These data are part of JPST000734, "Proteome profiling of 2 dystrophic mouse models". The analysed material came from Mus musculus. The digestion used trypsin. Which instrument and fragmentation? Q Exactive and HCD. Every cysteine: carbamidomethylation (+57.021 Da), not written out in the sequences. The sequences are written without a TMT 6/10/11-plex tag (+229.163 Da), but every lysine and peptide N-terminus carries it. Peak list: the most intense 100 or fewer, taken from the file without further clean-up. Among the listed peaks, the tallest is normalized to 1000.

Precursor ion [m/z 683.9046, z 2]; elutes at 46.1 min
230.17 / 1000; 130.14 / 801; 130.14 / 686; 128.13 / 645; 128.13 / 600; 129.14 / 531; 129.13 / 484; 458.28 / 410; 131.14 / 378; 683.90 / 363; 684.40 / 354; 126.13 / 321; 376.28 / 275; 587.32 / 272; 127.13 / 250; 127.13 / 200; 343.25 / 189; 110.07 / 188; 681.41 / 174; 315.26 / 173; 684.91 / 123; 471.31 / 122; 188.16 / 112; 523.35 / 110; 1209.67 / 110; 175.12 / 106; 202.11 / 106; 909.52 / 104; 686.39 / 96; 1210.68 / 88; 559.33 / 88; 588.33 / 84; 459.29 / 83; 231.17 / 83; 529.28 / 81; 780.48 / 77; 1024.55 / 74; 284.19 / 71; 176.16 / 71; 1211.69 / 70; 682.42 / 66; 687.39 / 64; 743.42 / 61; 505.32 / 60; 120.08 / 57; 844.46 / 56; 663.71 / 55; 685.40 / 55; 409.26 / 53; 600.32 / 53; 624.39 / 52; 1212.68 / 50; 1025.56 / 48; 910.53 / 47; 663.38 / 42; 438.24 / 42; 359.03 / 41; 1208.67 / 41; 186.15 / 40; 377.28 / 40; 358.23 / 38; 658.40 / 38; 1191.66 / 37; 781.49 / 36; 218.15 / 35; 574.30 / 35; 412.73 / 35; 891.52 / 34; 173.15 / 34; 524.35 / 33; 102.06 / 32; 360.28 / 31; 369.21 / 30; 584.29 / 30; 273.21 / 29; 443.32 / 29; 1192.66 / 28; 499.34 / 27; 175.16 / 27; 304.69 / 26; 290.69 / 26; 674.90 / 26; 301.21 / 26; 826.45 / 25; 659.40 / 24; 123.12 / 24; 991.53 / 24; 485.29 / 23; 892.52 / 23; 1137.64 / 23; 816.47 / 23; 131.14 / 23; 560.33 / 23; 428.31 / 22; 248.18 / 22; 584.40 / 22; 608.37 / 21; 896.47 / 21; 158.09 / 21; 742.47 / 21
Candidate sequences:
#1 IDEVGTFK, high, 99%
Calculated mass: 1365.7910 Da | Precursor mass error: +2.7 ppm | Protein: Myelin protein P0 (Mpz, A0A5F8MPM4) | Protein positions: 89-96 | Organism: Mus musculus | Observed mass: 1365.795 Da | Order not fixed by the main ion series: none
Peak annotations: [(102.06, "E immonium"), (120.08, "F immonium"), (126.13, "reporter"), (127.13, "reporter"), (127.13, "reporter"), (128.13, "reporter"), (128.13, "reporter"), (129.13, "reporter"), (129.14, "reporter"), (130.14, "reporter"), (130.14, "reporter"), (131.14, "reporter"), (131.14, "reporter"), (230.17, "tag ion"), (231.17, "tag ion iso1"), (315.26, "a1"), (343.25, "b1"), (376.28, "y1"), (377.28, "y1 iso1"), (458.28, "b2"), (459.29, "b2 iso1"), (523.35, "y2"), (524.35, "y2 iso1"), (559.33, "a3"), (560.33, "a3 iso1"), (587.32, "b3"), (588.33, "b3 iso1"), (624.39, "y3"), (658.40, "a4"), (659.40, "a4 iso1"), (674.90, "prec-H2O++"), (681.41, "y4"), (682.42, "y4 iso1"), (683.90, "prec++"), (684.40, "prec++ iso1"), (684.91, "prec++ iso2"), (685.40, "prec++ iso3"), (686.39, "b4"), (687.39, "b4 iso1"), (743.42, "b5"), (780.48, "y5"), (781.49, "y5 iso1"), (816.47, "a6"), (826.45, "b6-H2O"), (844.46, "b6"), (891.52, "y6-H2O"), (892.52, "y6-H2O iso1"), (909.52, "y6"), (910.53, "y6 iso1"), (991.53, "b7"), (1024.55, "y7"), (1025.56, "y7 iso1")]